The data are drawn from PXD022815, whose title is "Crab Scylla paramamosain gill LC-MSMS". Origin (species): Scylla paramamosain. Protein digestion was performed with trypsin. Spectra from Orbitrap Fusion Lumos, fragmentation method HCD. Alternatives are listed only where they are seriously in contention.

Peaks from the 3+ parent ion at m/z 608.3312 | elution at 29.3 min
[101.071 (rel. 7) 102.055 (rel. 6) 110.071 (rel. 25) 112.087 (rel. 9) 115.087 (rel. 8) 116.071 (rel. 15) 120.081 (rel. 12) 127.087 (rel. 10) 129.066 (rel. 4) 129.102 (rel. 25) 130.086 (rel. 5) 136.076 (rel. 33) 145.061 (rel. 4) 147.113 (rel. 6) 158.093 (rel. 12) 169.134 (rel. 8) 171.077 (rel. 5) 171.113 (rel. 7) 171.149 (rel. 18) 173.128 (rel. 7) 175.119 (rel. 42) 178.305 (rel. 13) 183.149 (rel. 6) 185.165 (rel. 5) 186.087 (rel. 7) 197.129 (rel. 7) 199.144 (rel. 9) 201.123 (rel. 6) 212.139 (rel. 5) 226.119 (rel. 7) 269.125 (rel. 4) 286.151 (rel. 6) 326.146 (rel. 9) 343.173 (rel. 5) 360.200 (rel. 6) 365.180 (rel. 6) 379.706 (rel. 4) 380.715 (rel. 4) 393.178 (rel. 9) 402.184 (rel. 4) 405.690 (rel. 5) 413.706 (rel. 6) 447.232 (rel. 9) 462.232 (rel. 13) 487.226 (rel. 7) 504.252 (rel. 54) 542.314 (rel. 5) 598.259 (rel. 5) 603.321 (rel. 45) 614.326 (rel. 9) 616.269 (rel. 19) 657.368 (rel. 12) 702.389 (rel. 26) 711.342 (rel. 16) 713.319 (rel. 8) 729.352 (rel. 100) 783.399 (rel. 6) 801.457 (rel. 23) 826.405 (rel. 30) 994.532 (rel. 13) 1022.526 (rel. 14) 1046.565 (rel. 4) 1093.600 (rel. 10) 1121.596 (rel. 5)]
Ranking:
1. LGATRDDPPVVVVGSGQR	0.99
Calculated mass: 1821.9697 Da; Explained intensity: 64%; Cleavages seen: 12 of 17; Measured neutral mass: 1821.972 Da
Marked peaks: imm(Q) = 101.071 | imm(R-NH3) = 112.087 | int GA = 129.066 | int GS = 145.061 | y1-NH3 = 158.093 | int PV-CO = 169.134 | b2 = 171.113 | int VV-CO = 171.149 | y1 = 175.119 | int GQ = 186.087 | int PV = 197.129 | int VV = 199.144 | y2-NH3 = 286.151 | y3-NH3 = 343.173 | y3 = 360.200 | b7^2 = 365.180 | b8^2 = 413.706 | y4 = 447.232 | b9^2 = 462.232 | y5-NH3 = 487.226 | y5 = 504.252 | y6 = 603.321 | b6 = 614.326 | y7 = 702.389 | b7-H2O = 711.342 | b7 = 729.352 | y8 = 801.457 | b8 = 826.405 | a10 = 994.532 | b10 = 1022.526 | a11 = 1093.600 | b11 = 1121.596